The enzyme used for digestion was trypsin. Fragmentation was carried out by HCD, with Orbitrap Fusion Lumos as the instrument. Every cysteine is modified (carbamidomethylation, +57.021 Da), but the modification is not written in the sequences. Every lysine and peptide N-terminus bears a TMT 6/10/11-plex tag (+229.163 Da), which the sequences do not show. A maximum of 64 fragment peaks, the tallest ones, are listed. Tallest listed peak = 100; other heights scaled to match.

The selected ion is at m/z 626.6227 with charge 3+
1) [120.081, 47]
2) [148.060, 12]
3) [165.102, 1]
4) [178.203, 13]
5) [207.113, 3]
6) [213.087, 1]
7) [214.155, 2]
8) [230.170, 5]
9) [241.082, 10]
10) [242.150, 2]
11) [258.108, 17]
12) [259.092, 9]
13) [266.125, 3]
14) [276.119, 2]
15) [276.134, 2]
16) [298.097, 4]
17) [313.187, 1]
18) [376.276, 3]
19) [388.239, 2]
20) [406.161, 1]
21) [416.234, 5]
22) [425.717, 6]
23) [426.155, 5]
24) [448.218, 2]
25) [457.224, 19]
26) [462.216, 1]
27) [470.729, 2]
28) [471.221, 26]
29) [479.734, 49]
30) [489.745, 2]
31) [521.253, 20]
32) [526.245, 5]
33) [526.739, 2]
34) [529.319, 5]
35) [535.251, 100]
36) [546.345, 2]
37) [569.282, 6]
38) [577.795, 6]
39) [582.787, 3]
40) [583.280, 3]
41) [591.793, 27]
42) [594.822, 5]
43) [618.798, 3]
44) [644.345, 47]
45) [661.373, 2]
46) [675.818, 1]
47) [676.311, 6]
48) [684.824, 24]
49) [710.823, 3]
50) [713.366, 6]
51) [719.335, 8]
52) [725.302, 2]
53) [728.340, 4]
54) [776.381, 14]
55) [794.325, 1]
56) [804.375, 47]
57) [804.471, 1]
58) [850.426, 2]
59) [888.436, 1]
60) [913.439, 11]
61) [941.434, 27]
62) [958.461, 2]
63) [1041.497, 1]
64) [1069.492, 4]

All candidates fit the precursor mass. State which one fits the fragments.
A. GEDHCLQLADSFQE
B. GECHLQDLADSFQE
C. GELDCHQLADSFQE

It's C: GELDCHQLADSFQE.

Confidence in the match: very high
Interpreted peaks: 120.08 = Imm-F, 148.06 = y1, 214.16 = int QL-CO, 230.17 = tag ion, 242.15 = int QL, 258.11 = y2-H2O, 259.09 = y2-NH3, 266.13 = int HQ, 276.12 = y2, 276.13 = int FQ, 298.10 = int CH, 313.19 = int QLA, 388.24 = a2, 406.16 = y3-NH3, 416.23 = b2, 426.16 = int CHQ, 462.22 = b6-H2O^2, 471.22 = b6^2, 526.25 = b7-H2O^2, 526.74 = b7-NH3^2, 529.32 = b3, 535.25 = b7^2, 582.79 = b8-H2O^2, 583.28 = b8-NH3^2, 591.79 = b8^2, 618.80 = b9-NH3^2, 644.35 = b4, 675.82 = b10-H2O^2, 676.31 = b10-NH3^2, 684.82 = b10^2, 719.34 = b11-H2O^2, 728.34 = b11^2, 776.38 = a5, 804.38 = b5, 913.44 = a6, 941.43 = b6, 1041.50 = a7, 1069.49 = b7